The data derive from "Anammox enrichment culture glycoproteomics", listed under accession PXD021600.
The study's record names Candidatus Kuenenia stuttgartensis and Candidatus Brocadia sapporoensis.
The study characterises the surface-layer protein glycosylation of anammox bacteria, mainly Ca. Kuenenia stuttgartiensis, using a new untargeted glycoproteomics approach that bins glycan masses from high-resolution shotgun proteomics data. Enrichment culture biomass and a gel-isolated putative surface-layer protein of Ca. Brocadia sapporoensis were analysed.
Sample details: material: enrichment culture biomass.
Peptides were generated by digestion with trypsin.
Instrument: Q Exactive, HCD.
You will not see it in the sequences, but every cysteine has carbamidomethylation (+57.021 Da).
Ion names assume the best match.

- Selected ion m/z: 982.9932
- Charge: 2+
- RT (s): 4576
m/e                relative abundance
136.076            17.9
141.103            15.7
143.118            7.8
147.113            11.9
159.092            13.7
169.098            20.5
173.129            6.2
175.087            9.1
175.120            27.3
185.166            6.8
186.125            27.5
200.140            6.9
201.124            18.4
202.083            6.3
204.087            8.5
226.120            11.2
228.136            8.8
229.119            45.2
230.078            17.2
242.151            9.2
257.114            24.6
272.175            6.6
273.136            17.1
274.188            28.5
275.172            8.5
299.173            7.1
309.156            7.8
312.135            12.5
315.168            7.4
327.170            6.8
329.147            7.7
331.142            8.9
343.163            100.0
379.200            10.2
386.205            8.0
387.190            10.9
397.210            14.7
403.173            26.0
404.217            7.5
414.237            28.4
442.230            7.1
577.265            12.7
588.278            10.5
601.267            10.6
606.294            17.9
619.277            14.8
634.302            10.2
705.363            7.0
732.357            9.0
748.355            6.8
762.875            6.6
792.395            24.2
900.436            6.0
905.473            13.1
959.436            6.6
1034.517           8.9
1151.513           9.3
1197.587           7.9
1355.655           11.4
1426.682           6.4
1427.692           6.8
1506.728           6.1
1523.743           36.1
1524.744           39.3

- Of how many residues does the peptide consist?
  17 residues long.

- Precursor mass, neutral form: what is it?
  Taking the proton mass 1.00728 off the m/z and then multiplying by 2 gives 1963.972 Da.

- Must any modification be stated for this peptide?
  Yes, namely oxidation on W14.

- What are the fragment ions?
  {"147.113": "y1", "404.217": "y3", "606.294": "y4", "705.363": "y5", "792.395": "y6", "905.473": "y7", "1034.517": "y8", "1197.587": "y9", "1355.655": "y11", "1426.682": "y12", "1523.743": "y13", "229.119": "b2", "343.163": "b3", "442.230": "b4", "386.205": "y3-H2O", "387.190": "y3-NH3", "588.278": "y4-H2O", "1506.728": "y13-NH3", "201.124": "a2", "315.168": "a3", "414.237": "a4", "141.103": "internal PA-CO", "169.098": "internal PA", "202.083": "internal DN-CO", "226.120": "internal PAG", "230.078": "internal DN", "327.170": "internal PAGT", "329.147": "internal DNV", "331.142": "internal W[Oxidation]Q", "619.277": "internal PAGTYE", "136.076": "Y immonium", "159.092": "W immonium", "1427.692": "y12 M+1", "1524.744": "y13 M+1"}

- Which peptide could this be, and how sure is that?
  IDNVPAGTYEISVW[Oxidation]QEK
Match confidence: fairly confident, 90%

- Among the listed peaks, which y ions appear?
  y1, y3, y4, y5, y6, y7, y8, y9, y11, y12 and y13.